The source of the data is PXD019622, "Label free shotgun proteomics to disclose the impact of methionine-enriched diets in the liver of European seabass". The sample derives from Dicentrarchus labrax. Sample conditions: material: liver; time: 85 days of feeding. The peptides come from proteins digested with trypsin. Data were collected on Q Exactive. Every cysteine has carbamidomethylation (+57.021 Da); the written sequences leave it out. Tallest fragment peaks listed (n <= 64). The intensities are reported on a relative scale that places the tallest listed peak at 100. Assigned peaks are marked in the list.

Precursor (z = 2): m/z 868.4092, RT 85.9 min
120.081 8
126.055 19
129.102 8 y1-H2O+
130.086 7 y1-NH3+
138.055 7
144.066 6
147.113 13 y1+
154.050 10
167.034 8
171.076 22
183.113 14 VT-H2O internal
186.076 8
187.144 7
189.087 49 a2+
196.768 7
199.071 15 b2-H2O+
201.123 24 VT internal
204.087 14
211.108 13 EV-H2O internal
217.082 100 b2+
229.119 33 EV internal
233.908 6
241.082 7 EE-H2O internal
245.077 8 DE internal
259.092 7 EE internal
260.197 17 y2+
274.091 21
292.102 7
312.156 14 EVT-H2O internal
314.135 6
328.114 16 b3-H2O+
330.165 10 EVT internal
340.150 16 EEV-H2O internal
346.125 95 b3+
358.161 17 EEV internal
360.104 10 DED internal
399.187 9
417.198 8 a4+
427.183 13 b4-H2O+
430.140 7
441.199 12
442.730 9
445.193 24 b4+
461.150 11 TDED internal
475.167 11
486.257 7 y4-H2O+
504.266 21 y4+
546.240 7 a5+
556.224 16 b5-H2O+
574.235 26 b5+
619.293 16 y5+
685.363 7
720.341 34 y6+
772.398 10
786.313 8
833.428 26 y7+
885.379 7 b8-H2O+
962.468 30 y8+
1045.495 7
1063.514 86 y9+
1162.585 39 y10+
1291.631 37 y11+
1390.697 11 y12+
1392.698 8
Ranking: {"SEEVEVTELTDEDLK": "confident, 99%"}
Mods: none
Molecular formula: C72H118N16O33
Precursor mass error: -0.5 ppm
Intensity explained: 79%
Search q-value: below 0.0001
Protein's organism: Dicentrarchus labrax
Precursor neutral mass: 1734.804 Da
Order taken from the database: S1-E2, E12-D13